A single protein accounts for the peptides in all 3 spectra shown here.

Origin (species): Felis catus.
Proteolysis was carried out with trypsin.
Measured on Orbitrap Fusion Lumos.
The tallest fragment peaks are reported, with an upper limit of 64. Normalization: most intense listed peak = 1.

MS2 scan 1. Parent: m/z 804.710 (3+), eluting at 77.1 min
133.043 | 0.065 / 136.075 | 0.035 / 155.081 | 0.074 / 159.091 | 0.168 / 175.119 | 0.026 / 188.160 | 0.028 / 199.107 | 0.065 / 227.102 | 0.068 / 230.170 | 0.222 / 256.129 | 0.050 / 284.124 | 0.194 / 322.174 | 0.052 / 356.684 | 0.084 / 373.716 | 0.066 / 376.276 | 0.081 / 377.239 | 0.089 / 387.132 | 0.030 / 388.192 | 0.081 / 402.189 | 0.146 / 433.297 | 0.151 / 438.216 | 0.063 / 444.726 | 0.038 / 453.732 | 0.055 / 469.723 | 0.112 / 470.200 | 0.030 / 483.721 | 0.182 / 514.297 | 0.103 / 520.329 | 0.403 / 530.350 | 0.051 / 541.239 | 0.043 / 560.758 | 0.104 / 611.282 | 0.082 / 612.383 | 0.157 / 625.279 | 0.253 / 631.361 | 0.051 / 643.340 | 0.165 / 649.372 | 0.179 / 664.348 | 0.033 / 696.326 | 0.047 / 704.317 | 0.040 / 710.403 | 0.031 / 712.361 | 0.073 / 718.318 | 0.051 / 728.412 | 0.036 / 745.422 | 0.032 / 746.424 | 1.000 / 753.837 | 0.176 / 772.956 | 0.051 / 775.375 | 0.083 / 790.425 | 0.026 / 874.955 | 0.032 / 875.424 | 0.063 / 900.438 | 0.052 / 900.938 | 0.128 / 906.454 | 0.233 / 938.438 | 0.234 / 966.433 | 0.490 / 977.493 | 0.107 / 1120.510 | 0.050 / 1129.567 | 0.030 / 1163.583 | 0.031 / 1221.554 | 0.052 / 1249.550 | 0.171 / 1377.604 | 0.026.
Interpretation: [TMT6plex]-FHEC[Carbamidomethyl]YPGEWAC[Carbamidomethyl]PESGK[TMT6plex]
Chance of being right: 99%
Explained peaks: imm C(cam) 133.043, imm Y 136.075, int(PG) 155.081, imm W 159.091, int(PE-CO) 199.107, int(PE) 227.102, tag ion 230.170, int(PGE) 284.124, b3^2 322.174, y5^2 373.716, y1 376.276, b1 377.239, int(C[Carbamidomethyl]PE) 387.132, b4^2 402.189, y2 433.297, y6-H2O^2 444.726, y6^2 453.732, int(PGEW) 470.200, b5^2 483.721, b2 514.297, y3 520.329, int(PGEWA) 541.239, b7^2 560.758, b8^2 625.279, y4-H2O 631.361, b3 643.340, y4 649.372, b9^2 718.318, y5-H2O 728.412, y5 746.424, b10^2 753.837, y6 906.454, a5 938.438, b5 966.433, y7 977.493, b7 1120.510, y8 1163.583, a8 1221.554, b8 1249.550

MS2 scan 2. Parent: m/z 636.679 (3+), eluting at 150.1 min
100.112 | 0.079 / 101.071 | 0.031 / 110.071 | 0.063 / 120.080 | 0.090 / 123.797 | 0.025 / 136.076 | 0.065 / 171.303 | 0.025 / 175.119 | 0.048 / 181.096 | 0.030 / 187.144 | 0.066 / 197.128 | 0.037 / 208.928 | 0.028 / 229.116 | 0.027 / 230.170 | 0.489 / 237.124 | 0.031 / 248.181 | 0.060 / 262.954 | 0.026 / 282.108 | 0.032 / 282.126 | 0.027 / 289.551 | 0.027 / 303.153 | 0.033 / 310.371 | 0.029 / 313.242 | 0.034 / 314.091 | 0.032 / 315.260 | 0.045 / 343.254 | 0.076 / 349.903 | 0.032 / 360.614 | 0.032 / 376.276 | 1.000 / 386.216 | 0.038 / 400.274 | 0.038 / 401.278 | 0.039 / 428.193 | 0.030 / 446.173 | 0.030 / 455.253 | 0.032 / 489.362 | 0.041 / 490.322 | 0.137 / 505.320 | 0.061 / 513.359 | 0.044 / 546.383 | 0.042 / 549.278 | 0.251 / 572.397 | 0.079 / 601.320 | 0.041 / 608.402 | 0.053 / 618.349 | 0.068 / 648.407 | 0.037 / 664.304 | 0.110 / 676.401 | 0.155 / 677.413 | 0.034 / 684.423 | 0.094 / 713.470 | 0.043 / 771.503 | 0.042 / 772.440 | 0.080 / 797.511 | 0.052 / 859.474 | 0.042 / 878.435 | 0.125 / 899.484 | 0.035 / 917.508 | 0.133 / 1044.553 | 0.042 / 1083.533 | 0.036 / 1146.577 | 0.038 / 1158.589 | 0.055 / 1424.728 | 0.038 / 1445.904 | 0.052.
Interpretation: [TMT6plex]-IFWPSGITIDYPNR
Chance of being right: 99%
Explained peaks: imm F 120.080, imm Y 136.076, y1 175.119, tag ion 230.170, a1 315.260, b1 343.254, y3 386.216, int(WPSG) 428.193, b2 490.322, y4 549.278, a3 648.407, y5 664.304, b3 676.401, y7 878.435, b6 917.508

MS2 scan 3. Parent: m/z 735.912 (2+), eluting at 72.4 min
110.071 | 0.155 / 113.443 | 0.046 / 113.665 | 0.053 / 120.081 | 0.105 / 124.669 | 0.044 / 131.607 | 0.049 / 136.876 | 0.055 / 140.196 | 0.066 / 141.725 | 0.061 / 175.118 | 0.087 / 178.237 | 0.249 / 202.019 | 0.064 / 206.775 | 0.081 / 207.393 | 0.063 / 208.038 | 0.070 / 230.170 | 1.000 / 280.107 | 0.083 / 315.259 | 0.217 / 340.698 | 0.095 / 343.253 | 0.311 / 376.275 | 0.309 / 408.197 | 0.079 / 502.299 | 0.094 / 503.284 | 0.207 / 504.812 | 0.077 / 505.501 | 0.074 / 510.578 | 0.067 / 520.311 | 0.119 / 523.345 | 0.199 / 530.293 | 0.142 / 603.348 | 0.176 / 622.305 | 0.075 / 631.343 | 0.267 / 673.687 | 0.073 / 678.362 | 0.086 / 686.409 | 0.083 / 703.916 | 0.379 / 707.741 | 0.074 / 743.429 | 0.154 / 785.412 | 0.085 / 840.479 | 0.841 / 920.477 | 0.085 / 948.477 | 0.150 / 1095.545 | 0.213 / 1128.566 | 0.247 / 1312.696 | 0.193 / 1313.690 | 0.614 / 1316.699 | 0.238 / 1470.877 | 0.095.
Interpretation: [TMT6plex]-IC[Carbamidomethyl]QPGYFK[TMT6plex]
Chance of being right: 99%
Explained peaks: imm F 120.081, tag ion 230.170, a1 315.259, b1 343.253, y1 376.275, b2 503.284, y2 523.345, a3 603.348, b3 631.343, y3 686.409, y4 743.429, b5 785.412, y5 840.479, b6 948.477, b7 1095.545, y7 1128.566

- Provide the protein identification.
  EGF-like domain-containing protein (LRP2, A0ABI8A380).